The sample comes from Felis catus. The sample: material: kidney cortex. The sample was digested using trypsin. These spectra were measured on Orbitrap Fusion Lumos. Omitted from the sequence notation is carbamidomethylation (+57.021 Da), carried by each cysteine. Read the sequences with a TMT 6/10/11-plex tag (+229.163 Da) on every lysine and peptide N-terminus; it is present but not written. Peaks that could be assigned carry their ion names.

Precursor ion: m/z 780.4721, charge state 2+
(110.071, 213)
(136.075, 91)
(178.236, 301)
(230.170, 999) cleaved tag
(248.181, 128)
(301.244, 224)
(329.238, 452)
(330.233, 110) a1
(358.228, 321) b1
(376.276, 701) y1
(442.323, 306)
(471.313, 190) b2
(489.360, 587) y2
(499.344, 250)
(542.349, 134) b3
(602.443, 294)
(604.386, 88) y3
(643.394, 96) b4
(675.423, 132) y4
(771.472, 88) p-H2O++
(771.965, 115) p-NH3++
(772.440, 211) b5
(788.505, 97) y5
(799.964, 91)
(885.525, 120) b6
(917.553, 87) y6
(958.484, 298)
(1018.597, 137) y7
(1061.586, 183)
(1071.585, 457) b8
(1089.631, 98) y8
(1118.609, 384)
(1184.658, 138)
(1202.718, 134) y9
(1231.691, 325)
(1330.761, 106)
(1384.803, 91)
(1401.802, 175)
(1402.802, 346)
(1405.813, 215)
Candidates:
1) QLATEIADIK (almost certain)
Modified residues: only the fixed ones
Chemical formula: C64[13C]8H124N14[15N]2O21
Calculated monoisotopic mass: 1558.9336 Da
Precursor error: -2.5 ppm
Share of listed intensity explained: 52%
Backbone bonds with an ion: 9 of 9
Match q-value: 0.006
From protein: Early endosome antigen 1 (EEA1, A0ABI7XHW7)
Protein positions: 166-175
Neutral mass: 1558.930 Da
Termini: one end was not made by the enzyme
Residues the ladder does not order: none